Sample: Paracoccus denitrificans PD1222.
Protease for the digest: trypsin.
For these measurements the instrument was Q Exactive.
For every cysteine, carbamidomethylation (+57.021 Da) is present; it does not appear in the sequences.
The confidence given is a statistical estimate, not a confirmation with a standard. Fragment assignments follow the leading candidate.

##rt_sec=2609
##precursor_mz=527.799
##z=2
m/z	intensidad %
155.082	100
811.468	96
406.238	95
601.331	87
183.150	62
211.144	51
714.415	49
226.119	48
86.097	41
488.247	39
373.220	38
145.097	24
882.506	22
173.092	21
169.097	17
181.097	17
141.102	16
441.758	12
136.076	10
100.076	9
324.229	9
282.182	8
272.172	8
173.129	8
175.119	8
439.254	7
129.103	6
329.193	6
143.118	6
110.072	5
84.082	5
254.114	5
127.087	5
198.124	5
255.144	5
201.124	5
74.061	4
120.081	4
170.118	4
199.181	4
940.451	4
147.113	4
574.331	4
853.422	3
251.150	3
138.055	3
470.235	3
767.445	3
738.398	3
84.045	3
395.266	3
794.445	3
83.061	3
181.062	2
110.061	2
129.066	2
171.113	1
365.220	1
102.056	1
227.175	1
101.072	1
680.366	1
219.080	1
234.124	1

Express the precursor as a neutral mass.
The expression (m/z − 1.00728) × 2 evaluates to 1053.583 Da.

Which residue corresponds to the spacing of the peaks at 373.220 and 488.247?
The interval measures 115.027 and matches aspartate (D), residue mass 115.027.

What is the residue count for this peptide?
10 residues in total.

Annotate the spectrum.
y1 +R = 175.119 | y2 +P = 272.172 | y3 +T = 373.220 | y4 +D = 488.247 | y5 +L = 601.331 | y6 +L = 714.415 | y7 +P = 811.468 | y7^2 = 406.238 | y8 +A = 882.506 | y8^2 = 441.758 | b2 +AT = 173.092 | y2-NH3 = 255.144 | y4-H2O = 470.235 | y7-NH3 = 794.445 | b2-H2O = 155.082 | b3-H2O = 226.119 | a2 = 145.097 | int AP-CO = 141.102 | int AP = 169.097 | int PL-CO = 183.150 | int LL-CO = 199.181 | int PL = 211.144 | int LL = 227.175 | int APL = 282.182 | int PLL = 324.229 | int APLL = 395.266 | int PLLD = 439.254 | imm. T = 74.061 | imm. L/I = 86.097

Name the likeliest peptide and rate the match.
ATAPLLDTPR, 0.99